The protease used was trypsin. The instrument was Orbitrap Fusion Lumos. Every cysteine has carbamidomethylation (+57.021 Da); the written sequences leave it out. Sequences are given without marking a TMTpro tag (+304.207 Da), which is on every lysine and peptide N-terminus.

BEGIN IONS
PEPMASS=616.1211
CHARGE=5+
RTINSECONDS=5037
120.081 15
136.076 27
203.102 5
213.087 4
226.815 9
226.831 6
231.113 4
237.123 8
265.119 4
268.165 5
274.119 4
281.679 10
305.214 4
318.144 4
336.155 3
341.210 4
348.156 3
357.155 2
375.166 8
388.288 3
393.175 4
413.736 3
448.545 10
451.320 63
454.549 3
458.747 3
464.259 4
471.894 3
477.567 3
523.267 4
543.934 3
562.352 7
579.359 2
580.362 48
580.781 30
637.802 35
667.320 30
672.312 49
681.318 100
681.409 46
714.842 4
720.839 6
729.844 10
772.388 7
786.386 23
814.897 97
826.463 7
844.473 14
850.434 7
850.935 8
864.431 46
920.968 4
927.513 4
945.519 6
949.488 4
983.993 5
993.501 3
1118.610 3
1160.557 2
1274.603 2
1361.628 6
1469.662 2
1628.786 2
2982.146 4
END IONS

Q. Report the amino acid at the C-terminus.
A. Lysine, symbol K.

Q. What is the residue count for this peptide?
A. The peptide has 21 residues.

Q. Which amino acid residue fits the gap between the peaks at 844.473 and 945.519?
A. Peak-to-peak difference 101.046; matches threonine (T), residue mass 101.048.

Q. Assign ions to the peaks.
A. 451.320 [y1] | 580.362 [y2] | 681.409 [y3] | 341.210 [y3^2] | 844.473 [y4] | 945.519 [y5] | 458.747 [b4^2] | 523.267 [b5^2] | 1160.557 [b6] | 580.781 [b6^2] | 1274.603 [b7] | 637.802 [b7^2] | 1361.628 [b8] | 681.318 [b8^2] | 729.844 [b9^2] | 786.386 [b10^2] | 1628.786 [b11] | 814.897 [b11^2] | 864.431 [b12^2] | 920.968 [b13^2] | 949.488 [b14^2] | 562.352 [y2-H2O] | 281.679 [y2-H2O^2] | 826.463 [y4-H2O] | 413.736 [y4-H2O^2] | 927.513 [y5-H2O] | 464.259 [y5-H2O^2] | 672.312 [b8-H2O^2] | 720.839 [b9-H2O^2] | 983.993 [b15-H2O^2] | 237.123 [int. TY-CO] | 265.119 [int. TY] | 268.165 [int. PLG] | 318.144 [int. SFT-H2O] | 336.155 [int. SFT] | 393.175 [int. GSFT] | 120.081 [immonium F] | 136.076 [immonium Y] | 305.214 [cleaved tag]

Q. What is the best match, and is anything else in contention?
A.
#1 YRYEEDNSPLGVIGSFTYTEK	99%

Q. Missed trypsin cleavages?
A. 1, on the C-terminal side of R2.

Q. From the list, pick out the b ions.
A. b4, b5, b6, b7, b8, b9, b10, b11, b12, b13 and b14.